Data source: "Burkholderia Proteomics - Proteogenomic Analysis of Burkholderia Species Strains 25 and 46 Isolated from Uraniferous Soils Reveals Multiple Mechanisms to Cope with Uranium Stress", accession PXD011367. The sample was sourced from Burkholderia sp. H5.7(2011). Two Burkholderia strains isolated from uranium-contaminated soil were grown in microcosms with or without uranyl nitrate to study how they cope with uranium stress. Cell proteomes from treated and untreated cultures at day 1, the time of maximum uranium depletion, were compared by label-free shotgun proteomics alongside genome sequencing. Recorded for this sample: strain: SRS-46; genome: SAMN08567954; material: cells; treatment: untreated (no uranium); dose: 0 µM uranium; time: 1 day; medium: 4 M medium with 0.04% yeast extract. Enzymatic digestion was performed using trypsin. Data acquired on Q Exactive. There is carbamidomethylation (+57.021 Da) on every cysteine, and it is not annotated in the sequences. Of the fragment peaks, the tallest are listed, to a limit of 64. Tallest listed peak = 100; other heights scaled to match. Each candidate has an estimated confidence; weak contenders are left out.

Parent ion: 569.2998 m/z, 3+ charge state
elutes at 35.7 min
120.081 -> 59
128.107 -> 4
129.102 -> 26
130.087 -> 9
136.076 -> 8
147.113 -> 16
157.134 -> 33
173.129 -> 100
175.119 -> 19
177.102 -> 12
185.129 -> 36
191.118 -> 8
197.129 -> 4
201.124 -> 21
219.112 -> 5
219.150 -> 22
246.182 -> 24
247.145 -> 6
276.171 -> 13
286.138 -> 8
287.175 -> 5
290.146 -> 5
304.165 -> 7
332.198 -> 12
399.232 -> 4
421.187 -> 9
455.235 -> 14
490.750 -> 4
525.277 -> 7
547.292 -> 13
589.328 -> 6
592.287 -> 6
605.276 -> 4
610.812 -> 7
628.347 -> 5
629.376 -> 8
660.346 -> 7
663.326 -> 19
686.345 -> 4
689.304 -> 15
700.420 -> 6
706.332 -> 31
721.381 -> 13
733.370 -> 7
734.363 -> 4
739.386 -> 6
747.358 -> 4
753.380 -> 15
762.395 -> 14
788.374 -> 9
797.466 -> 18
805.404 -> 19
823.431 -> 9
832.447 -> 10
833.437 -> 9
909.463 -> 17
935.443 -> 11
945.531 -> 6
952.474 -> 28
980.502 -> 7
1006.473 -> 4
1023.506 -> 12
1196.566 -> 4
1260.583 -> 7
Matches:
1) TVADVM(ox)QLVKDEDVK (confident, 99%)
Elemental formula: C72H124N18O27S; Precursor mass error: +10.1 ppm; Matched intensity: 32%; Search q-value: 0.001
Fragment assignments: a2 = 173.129, y1-H2O = 129.102, y2 = 246.182, b2 = 201.124, y1 = 147.113, y13 2+ = 753.380, y13-CH4SO 2+ = 721.381, y7 = 832.447, y1-NH3 = 130.087, int VAD = 286.138, y6 = 733.370, y10 2+ = 610.812, y11 2+ = 660.346, y8 = 945.531, y11-CH4SO 2+ = 628.347, y5 = 605.276
Another precursor seems to contribute: LAESFETALR (2+), giving y1 = 175.119, b2 = 185.129, y5 = 589.328, y7 = 823.431, y8 = 952.474, y9 = 1023.506